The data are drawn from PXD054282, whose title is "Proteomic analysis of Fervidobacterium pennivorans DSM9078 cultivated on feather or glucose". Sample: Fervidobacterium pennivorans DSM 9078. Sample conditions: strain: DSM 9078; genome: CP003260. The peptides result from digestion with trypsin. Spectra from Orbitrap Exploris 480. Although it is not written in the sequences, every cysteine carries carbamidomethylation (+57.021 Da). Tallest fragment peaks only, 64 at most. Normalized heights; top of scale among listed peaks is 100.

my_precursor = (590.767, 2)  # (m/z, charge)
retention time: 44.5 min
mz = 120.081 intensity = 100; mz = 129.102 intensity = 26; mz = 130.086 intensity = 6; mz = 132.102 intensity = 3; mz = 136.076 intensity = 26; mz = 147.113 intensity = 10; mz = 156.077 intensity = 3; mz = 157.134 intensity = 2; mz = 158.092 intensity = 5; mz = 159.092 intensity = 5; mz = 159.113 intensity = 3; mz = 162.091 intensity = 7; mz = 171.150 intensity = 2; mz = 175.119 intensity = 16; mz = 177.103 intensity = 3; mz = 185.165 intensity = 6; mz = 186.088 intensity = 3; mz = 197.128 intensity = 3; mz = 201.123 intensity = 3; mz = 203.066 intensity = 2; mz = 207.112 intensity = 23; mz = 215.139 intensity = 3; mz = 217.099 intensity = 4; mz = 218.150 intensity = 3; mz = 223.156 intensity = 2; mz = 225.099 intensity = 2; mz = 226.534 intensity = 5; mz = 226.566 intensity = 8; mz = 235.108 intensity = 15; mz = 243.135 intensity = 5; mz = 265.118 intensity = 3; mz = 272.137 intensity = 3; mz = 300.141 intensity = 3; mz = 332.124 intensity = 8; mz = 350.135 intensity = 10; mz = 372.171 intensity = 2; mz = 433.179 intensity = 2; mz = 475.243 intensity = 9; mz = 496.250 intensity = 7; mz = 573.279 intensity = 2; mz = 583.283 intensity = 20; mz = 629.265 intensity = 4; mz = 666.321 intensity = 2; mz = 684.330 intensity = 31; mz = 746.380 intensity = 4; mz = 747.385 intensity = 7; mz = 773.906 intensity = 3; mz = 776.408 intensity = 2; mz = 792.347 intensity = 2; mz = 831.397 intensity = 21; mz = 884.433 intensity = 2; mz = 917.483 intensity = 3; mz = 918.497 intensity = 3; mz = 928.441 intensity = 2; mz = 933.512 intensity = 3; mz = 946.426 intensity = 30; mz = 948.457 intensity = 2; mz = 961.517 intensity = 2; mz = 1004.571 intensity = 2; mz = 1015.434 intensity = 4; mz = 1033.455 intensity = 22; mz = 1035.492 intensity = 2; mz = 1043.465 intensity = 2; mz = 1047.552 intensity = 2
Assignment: FSDFTSGTYR
Match probability: 0.99
PTMs: none
Elemental formula: C53H73N13O18
Monoisotopic mass: 1179.5197 Da
Explained intensity: 65%
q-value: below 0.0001
From protein: Uncharacterized protein (Ferpe_1343, H9UD27)
Residues: 725-734
Organism: Fervidobacterium pennivorans
Order not shown by the fragments: G7-Y9
Peaks accounted for: [(120.08, "Imm-F"), (136.08, "Imm-Y"), (158.09, "y1-NH3"), (175.12, "y1"), (203.07, "int. SD"), (207.11, "a2"), (217.10, "b2-H2O"), (235.11, "b2"), (265.12, "int. TY"), (332.12, "b3-H2O"), (350.14, "b3"), (496.25, "y4"), (583.28, "y5"), (666.32, "y6-H2O"), (684.33, "y6"), (831.40, "y7"), (946.43, "y8"), (1033.46, "y9")]